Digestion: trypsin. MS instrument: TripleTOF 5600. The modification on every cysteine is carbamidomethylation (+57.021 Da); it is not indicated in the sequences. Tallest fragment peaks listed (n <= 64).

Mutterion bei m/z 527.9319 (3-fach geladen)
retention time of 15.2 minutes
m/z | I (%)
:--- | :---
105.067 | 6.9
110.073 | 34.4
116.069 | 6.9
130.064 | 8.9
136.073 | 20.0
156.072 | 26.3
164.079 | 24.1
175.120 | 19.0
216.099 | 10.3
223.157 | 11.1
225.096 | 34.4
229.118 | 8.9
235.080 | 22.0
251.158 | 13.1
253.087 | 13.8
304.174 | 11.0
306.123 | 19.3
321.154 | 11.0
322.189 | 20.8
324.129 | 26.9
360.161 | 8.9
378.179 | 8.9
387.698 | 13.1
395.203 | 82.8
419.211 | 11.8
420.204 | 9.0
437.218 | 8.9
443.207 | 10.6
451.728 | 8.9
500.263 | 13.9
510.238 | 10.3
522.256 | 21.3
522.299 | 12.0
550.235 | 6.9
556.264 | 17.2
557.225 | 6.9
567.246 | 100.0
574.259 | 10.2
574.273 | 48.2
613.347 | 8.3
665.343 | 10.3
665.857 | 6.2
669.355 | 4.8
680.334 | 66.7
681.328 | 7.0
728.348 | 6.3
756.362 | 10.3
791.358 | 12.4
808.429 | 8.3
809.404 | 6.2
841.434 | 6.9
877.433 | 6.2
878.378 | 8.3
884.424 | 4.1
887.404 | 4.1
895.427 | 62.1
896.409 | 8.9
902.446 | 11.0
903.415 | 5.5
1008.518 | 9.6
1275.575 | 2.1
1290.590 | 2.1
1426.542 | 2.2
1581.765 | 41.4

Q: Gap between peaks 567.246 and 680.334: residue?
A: Measured gap 113.088 versus residue mass 113.084: a match to leucine or isoleucine (L/I).

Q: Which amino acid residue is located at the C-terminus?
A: Arginine (R)

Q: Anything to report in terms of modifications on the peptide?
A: Yes, as follows: deamidation on N1.

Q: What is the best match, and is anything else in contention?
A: N[Deamidated]HAIHISQIGDGYR, high, 99%

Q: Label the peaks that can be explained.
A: 110.073 imm H; 136.073 imm Y; 175.120 y1; 216.099 int. SQ; 225.096 a2; 235.080 b2-H2O; 306.123 b3-H2O; 321.154 y2-NH3; 322.189 int. HAI; 324.129 b3; 378.179 y3-NH3; 387.698 b7++; 395.203 y3; 419.211 b4-H2O; 437.218 b4; 443.207 b8-NH3++; 451.728 b8++; 510.238 y4; 522.256 precursor-NH3+++; 550.235 y5-NH3; 556.264 b5-H2O; 567.246 y5; 574.273 b5; 665.343 y12++; 669.355 b6-H2O; 680.334 y6; 791.358 y7-NH3; 877.433 y8-H2O; 884.424 b8-H2O; 895.427 y8; 902.446 b8; 1008.518 y9; 1581.765 precursor

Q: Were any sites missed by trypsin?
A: No missed cleavages.

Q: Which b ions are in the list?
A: b3, b4, b5, b7 and b8.